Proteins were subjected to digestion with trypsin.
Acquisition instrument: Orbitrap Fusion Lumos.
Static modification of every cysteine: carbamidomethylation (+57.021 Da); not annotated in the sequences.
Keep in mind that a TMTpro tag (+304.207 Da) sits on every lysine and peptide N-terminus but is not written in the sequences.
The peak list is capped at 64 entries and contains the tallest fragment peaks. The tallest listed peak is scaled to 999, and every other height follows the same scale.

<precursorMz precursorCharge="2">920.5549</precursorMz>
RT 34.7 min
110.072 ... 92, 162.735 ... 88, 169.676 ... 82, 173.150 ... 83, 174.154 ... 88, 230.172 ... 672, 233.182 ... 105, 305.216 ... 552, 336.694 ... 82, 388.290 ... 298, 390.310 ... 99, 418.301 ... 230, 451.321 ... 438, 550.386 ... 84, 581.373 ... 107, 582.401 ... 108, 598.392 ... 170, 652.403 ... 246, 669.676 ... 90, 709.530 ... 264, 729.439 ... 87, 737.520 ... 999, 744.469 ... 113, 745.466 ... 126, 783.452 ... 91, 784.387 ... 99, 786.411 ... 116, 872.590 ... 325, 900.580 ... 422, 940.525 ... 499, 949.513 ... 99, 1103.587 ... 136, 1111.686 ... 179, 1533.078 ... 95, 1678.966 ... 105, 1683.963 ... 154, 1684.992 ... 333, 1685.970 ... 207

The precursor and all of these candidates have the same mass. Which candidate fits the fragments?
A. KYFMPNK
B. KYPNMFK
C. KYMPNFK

B
Matches (b and y ions) = 5 for A, 8 for B and 6 for C.

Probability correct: 99%
Ions assigned:
305.216	tag ion
451.321	y1
581.373	y2-NH3
598.392	y2
709.530	a1
729.439	y3
737.520	b1
872.590	a2
900.580	b2
940.525	y5
1103.587	y6
1111.686	b4